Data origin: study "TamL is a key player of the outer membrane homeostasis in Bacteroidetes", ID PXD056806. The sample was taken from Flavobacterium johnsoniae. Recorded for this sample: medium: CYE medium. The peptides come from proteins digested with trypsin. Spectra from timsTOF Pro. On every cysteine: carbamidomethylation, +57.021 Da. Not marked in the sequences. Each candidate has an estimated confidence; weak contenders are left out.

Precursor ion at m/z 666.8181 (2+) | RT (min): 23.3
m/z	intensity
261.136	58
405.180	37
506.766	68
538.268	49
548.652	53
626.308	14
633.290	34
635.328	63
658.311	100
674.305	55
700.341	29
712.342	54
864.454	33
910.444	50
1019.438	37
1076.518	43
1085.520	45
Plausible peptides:
1. EQFEVM(ox)SYKR: 0.90
Mods: oxidation on M6
Error: +2.7 ppm
Cleavages seen: 3 of 9
Source protein: Small ribosomal subunit protein uS10 (rpsJ, A5FMY2)
Location: 62-71
Species: Flavobacterium johnsoniae
Annotation: b3 405.180, y8++ 538.268, b5 633.290, p-NH3++ 658.311, y5 700.341, y7-CH4SO 864.454, y7-H2O 910.444